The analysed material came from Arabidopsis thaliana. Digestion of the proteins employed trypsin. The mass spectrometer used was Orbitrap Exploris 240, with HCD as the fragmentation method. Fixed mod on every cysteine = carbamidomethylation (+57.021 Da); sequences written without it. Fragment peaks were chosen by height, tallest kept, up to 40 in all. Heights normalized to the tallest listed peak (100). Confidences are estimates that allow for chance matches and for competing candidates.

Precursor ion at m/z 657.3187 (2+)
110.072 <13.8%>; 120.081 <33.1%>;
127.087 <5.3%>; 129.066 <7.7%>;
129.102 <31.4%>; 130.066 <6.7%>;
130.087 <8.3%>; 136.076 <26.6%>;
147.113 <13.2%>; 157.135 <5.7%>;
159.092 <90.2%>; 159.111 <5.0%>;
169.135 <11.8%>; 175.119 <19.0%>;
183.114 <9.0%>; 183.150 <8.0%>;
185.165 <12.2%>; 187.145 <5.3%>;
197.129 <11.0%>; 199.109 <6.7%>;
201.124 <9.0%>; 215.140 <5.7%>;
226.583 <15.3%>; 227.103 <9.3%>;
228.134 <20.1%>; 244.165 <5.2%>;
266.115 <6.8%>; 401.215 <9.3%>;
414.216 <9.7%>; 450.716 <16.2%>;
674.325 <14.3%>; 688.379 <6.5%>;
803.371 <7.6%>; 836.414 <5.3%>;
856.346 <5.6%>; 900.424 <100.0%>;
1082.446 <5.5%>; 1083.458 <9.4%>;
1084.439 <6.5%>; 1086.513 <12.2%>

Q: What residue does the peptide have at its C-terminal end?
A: Arginine, R.

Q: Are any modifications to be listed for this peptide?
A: No, none.

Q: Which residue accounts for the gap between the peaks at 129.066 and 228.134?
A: The gap amounts to 99.068; the matching residue is valine (V) at residue mass 99.068.

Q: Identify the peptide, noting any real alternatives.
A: GAVWPESWPER [near certain, 99%]

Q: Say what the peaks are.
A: y1 (175.12); y3 (401.22); y5 (674.33); y6 (803.37); y7 (900.42); y7++ (450.72); y8 (1086.51); b2 (129.07); b3 (228.13); b4 (414.22); internal PE-CO (199.11); internal PE (227.10); Imm-W (159.09)